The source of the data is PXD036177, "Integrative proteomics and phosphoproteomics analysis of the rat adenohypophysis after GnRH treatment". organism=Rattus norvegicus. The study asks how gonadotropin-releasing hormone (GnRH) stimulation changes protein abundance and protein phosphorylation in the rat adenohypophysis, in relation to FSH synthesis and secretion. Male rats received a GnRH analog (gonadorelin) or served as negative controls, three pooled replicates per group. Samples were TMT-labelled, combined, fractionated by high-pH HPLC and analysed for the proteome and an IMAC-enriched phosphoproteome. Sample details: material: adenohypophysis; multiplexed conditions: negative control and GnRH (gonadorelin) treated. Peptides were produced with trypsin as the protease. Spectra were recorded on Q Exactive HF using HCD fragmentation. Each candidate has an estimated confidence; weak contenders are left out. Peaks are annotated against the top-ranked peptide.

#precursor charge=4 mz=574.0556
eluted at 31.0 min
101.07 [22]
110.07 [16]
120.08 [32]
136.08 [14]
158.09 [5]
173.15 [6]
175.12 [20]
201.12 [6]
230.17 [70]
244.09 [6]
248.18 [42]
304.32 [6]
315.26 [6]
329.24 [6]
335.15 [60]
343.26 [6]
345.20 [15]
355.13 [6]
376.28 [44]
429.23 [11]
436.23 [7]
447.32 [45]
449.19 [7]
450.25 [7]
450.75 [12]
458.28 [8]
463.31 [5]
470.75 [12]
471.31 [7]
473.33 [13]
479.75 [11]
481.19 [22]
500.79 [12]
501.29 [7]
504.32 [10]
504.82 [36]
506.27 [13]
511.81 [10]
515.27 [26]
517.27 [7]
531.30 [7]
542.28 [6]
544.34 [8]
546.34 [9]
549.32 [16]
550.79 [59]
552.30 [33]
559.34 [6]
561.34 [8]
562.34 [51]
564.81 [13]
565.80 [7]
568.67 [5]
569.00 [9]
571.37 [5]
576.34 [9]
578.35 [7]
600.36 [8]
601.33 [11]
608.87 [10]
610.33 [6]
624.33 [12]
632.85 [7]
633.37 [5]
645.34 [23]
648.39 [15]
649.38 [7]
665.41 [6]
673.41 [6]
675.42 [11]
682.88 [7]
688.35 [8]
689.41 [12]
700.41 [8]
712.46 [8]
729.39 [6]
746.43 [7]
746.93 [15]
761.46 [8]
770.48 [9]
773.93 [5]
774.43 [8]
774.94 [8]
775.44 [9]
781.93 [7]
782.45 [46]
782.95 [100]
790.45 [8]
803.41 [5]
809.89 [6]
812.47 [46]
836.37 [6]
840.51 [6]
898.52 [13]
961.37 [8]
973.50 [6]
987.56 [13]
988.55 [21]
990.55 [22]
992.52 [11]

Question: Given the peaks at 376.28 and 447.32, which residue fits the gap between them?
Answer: Gap 71.04: alanine (A), residue mass 71.04.

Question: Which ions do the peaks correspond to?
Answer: 101.07 = imm. Q, 110.07 = imm. H, 120.08 = imm. F, 136.08 = imm. Y, 230.17 = whole tag, 376.28 = y1, 429.23 = b5^2+, 447.32 = y2, 470.75 = b6-H2O^2+, 479.75 = b6^2+, 506.27 = b7-H2O^2+, 515.27 = b7^2+, 542.28 = b8-NH3^2+, 544.34 = y3-H2O, 550.79 = b8^2+, 562.34 = y3, 601.33 = b3, 624.33 = b9^2+, 632.85 = y9^2+, 675.42 = y4, 688.35 = b10^2+, 729.39 = b4, 790.45 = y5, 809.89 = b12^2+

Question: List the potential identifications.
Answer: [+229.1629]-AYHQQTAAFQQDLDAK[+229.1629] [0.99]

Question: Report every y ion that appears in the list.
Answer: y1, y2, y3, y4, y5 and y9.

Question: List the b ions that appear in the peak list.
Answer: b3, b4, b5, b6, b7, b8, b9, b10 and b12.

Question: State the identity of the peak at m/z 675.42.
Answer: The peak at m/z 675.42 is y4: the last 4 residues (LDAK), charge 1+.